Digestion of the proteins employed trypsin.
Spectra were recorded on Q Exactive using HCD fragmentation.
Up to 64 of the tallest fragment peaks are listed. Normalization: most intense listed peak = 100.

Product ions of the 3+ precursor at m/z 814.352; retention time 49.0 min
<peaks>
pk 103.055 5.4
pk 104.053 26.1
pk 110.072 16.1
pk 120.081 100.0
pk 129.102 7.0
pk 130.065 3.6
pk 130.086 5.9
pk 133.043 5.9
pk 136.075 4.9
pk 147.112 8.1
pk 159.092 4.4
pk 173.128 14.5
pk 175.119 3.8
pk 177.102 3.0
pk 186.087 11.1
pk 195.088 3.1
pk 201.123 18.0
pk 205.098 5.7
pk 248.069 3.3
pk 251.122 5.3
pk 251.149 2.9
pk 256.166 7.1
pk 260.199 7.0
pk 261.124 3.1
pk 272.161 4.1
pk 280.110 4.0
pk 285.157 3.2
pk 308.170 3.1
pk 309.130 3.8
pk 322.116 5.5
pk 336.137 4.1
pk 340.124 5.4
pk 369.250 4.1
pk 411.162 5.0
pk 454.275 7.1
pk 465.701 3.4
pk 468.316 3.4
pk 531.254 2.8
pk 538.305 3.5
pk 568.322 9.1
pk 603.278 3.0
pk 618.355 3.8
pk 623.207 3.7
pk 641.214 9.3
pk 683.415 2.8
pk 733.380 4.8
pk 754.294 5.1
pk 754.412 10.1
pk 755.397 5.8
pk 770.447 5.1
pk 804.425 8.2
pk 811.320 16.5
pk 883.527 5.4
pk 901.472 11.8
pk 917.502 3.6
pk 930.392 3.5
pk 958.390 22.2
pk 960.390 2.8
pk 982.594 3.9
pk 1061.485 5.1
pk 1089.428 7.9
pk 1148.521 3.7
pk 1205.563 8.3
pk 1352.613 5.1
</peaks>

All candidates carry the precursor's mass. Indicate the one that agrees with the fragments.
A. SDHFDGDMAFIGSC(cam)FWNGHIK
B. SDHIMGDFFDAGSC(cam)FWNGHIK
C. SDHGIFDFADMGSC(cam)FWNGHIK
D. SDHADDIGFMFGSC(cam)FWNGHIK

D (SDHADDIGFMFGSC(cam)FWNGHIK).

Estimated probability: 0.99
Explained peaks:
immonium M 104.053
immonium H 110.072
immonium F 120.081
y1-H2O 129.102
y1-NH3 130.086
immonium C(cam) 133.043
y1 147.112
immonium W 159.092
internal GF-CO 177.102
internal GH 195.088
internal GF 205.098
internal SC(cam) 248.069
internal HI 251.149
y2 260.199
internal GHI 308.170
internal NGH 309.130
b3-H2O 322.116
internal GFM 336.137
b3 340.124
b4 411.162
y4 454.275
y8²⁺ 531.254
y5 568.322
y10²⁺ 603.278
b6-H2O 623.207
b6 641.214
b7 754.294
y6 754.412
b8 811.320
y7 901.472
a9 930.392
b9 958.390
y8 1061.485
b10 1089.428
y9 1148.521
y10 1205.563
y11 1352.613